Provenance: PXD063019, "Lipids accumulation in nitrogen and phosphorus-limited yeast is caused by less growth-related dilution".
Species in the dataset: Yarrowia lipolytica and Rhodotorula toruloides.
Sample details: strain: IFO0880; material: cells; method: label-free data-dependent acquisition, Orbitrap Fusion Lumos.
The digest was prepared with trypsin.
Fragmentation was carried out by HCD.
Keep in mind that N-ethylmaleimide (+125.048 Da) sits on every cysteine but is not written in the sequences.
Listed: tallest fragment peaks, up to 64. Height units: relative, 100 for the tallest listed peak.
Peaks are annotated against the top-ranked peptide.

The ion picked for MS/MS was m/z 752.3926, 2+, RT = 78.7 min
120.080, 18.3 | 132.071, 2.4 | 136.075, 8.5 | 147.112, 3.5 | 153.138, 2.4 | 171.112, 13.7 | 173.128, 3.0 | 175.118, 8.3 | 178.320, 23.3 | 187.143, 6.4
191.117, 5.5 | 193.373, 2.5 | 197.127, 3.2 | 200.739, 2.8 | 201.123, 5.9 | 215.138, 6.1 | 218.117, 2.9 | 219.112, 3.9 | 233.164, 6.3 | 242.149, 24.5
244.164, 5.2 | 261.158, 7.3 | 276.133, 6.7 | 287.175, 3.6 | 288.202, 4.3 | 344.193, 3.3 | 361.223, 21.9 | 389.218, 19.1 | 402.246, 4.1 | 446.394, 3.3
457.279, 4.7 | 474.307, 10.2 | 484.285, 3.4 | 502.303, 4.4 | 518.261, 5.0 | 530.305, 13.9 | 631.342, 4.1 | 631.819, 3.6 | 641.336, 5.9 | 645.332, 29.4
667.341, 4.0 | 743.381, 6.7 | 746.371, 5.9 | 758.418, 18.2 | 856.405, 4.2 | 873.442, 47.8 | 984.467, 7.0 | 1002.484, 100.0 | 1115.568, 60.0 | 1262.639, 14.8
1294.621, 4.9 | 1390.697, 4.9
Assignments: y1 175.12 | y2 288.20 | y3 402.25 | y4 530.31 | y5 645.33 | y6 758.42 | y7 873.44 | y8 1002.48 | y9 1115.57 | y10 1262.64 | y10^2 631.82 | y11^2 667.34 | y12 1390.70 | b2 171.11 | b3 242.15 | b4 389.22 | b5 502.30 | b6 631.34 | b7 746.37 | y8-18 984.47 | a4 361.22 | a5 474.31 | precursor-18^2 743.38 | internal AF-28 191.12 | internal AF 219.11 | internal FL-28 233.16 | internal FL 261.16 | internal GAF 276.13 | imm F 120.08
Potential peptides: {"LGAFLEDIDQNLR": 0.99}
Mods: none; Molecular formula: C66H106N18O22; Theoretical neutral mass: 1502.7729 Da; Precursor mass error: -1.5 ppm; Matched intensity: 80%